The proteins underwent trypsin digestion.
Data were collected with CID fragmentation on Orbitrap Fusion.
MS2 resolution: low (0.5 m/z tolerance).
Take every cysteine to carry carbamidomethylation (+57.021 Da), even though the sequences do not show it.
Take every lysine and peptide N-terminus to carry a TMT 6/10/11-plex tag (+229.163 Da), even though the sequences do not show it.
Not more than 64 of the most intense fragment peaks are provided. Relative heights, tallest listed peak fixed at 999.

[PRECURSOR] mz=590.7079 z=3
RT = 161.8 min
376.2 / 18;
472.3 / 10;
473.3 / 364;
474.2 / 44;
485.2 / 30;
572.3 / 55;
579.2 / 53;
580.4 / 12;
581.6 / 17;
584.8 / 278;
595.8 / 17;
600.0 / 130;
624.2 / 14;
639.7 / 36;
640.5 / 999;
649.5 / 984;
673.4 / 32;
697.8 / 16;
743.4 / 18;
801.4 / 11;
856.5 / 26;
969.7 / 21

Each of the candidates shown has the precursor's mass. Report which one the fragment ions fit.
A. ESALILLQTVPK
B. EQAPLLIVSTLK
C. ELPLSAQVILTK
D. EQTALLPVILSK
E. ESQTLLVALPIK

Choice A, ESALILLQTVPK. A count of matched b and y ions gives 8 for A, 1 for B, 3 for C, 1 for D and 1 for E.

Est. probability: 0.99
Fragment annotation: y1 at 376.2, y2 at 473.3, y2 isotope at 474.2, b7²⁺ at 485.2, y3 at 572.3, parent-H2O³⁺ at 584.8, b9²⁺ at 600.0, b10-H2O²⁺ at 640.5, b10²⁺ at 649.5, y4 at 673.4, b5 at 743.4, y5 at 801.4, b6 at 856.5, b7 at 969.7